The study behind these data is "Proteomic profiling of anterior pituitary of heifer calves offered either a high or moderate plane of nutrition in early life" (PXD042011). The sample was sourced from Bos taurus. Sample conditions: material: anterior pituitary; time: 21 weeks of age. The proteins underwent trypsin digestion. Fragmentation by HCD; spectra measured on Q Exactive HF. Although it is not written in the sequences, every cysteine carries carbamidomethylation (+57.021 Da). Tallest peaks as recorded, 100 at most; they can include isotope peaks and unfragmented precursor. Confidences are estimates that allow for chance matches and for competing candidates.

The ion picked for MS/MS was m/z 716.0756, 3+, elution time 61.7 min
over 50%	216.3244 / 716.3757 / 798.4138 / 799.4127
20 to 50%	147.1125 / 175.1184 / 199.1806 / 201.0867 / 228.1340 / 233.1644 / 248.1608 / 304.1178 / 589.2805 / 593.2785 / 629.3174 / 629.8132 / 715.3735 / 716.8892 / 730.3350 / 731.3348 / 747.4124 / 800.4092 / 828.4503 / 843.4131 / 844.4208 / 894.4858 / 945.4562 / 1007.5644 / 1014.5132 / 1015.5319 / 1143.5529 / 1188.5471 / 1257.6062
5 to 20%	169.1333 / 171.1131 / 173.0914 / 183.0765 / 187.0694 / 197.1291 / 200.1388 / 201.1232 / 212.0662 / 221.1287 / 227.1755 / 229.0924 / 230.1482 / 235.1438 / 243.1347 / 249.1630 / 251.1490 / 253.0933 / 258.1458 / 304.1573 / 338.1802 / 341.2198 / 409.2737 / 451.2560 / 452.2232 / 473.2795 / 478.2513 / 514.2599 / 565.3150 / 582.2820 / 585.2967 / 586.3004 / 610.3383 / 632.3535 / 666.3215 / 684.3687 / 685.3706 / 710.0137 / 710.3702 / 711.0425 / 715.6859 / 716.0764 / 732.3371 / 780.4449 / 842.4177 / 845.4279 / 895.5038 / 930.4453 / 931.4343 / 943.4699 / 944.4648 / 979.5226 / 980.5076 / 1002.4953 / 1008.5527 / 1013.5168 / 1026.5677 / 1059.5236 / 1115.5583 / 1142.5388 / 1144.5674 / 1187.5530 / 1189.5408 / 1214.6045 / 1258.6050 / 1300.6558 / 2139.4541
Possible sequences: {"LREQTLSPTIINGLHNIAR": "probable, 90%"}
Chemical formula: C93H160N30O28
Calculated monoisotopic mass: 2145.2018 Da
Explained intensity: 9%
Bond coverage: 8 of 18
Organism: Bos taurus
Measured neutral mass: 2145.205 Da
Ions assigned: y1 175.1184; y4 473.2795; y5 610.3383; y7 780.4449; b7 828.4503; y8 894.4858; y9 1007.5644; b9-H2O 1008.5527; b9 1026.5677
Probable co-eluting peptide: ERVEAVNMAEGIIHDTETK/3 at m/z 714.69, with y1 147.1125; y2 248.1608; y4 478.2513; b4 514.2599; b5 585.2967; y5 593.2785; b6 684.3687; y6 730.3350; y7 843.4131; y9 1013.5168